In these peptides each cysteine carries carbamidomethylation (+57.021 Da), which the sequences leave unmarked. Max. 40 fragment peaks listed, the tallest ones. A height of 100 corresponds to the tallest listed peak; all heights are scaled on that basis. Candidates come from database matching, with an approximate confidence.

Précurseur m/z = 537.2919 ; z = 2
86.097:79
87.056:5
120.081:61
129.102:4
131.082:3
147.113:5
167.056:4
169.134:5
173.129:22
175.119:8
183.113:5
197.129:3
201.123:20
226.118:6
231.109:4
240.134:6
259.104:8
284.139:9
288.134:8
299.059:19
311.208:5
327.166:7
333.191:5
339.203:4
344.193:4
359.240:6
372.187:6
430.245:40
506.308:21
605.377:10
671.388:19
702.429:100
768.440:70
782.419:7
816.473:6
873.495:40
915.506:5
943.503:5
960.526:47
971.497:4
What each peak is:
- 86.10: immonium L/I
- 120.08: immonium F
- 129.10: y1-H2O
- 131.08: a2
- 147.11: y1
- 226.12: int(PGA)
- 284.14: int(PW)
- 288.13: b3-H2O
- 333.19: y2
- 339.20: int(PGAI)
- 430.25: y3
- 671.39: y6
- 768.44: y7
- 915.51: y8
Peptide: GTFPGAIPWK
Assignment confidence: confident, 99%
Chemical formula: C53H76N12O12 | Monoisotopic mass: 1072.5706 Da | Precursor mass error: -1.2 ppm | Intensity explained: 46% | Bonds covered: 6 of 9 | Taxon: Candidatus Nitrosocaldus | Stretches of unproven order: G1-T2, G5-I7

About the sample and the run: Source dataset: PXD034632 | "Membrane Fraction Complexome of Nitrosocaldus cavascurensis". Sample: Candidatus Nitrosocaldus cavascurensis. Conditions of this sample: material: cell membrane fraction; medium: freshwater medium with 1 mM ammonium chloride and 1 mM pyruvate; setting: bioreactor batch culture at 68 °C, pH 7.0; extract: n-dodecyl-beta-D-maltoside solubilized membrane proteins, blue-native PAGE gel bands. Proteins were proteolysed with trypsin. Measurements were performed with Q Exactive HF as the instrument. Fragments with a clear isotope pattern were recalculated as singly charged ions.